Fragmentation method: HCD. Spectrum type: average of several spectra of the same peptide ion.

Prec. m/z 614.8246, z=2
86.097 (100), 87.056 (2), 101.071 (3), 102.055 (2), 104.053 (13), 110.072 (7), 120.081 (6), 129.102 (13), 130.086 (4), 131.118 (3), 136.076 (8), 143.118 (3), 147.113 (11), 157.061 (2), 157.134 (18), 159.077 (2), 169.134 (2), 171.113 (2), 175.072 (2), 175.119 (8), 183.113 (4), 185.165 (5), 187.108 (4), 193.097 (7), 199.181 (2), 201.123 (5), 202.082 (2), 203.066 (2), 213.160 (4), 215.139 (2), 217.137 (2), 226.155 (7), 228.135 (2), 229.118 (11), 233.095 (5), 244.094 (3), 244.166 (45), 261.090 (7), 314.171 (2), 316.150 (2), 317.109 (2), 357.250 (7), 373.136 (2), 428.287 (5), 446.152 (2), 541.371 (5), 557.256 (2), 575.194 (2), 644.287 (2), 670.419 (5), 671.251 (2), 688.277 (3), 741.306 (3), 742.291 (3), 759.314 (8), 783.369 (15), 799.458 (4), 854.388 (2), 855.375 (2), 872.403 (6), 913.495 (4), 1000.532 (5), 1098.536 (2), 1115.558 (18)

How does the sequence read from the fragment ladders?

For precursor m/z 614.8246 and charge 2+: neutral mass 1227.635 Da.

Beginning at water plus a proton (19.018), read the y ions from the C-terminus:
y1 147.113: +128.095 = K
y2 244.166: +97.053 = P
y3 357.250: +113.084 = L/I
y4 428.287: +71.037 = A
y5 541.371: +113.084 = L/I
y6 670.419: +129.048 = E
y7 799.458: +129.039 = E
y8 913.495: +114.037 = N
y9 1000.532: +87.037 = S
y10 1115.558: +115.026 = maybe D
Whole peptide (MH+) minus the last y ion: 113.08 = L/I

With a proton (1.007) as the starting point, the b ladder from the N-terminus reads:
b2 229.118: +228.111 = tentatively D + L/I, or E + V, or M + P, order unknown
b3 316.150: +87.032 = S
b? 688.277: +372.127 = residues left unassigned
b? 872.403: +184.126 = tentatively A + L/I, order unknown
Final b -> MH+ less water: 338.23 = residues left unassigned

These singly charged ions give only part of the sequence: L<gap 115.026>SNEELALPK. Leu and Ile weigh the same, so both are written L.

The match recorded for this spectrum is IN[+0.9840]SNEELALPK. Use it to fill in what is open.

115.026 = N[+0.9840] (calculated 115.027)
Peptide mass: 1227.635 Da (calculated).

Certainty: 0.99
Fragment assignments: 86.097 is imm L/I | 87.056 is imm N | 102.055 is imm E | 129.102 is y1-18 | 130.086 is y1-17 | 147.113 is y1 | 175.072 is int N[+0.9840]S-28 | 201.123 is a2 | 202.082 is int SN | 203.066 is int N[+0.9840]S | 226.155 is y2-18 | 229.118 is b2 | 244.094 is int NE | 244.166 is y2 | 314.171 is int ELA | 316.150 is b3 | 317.109 is int N[+0.9840]SN | 357.250 is y3 | 373.136 is int NEE | 428.287 is y4 | 446.152 is int N[+0.9840]SNE | 541.371 is y5 | 670.419 is y6 | 671.251 is b6-17 | 688.277 is b6 | 799.458 is y7 | 854.388 is b8-18 | 855.375 is b8-17 | 872.403 is b8 | 913.495 is y8 | 1000.532 is y9 | 1098.536 is y10-17 | 1115.558 is y10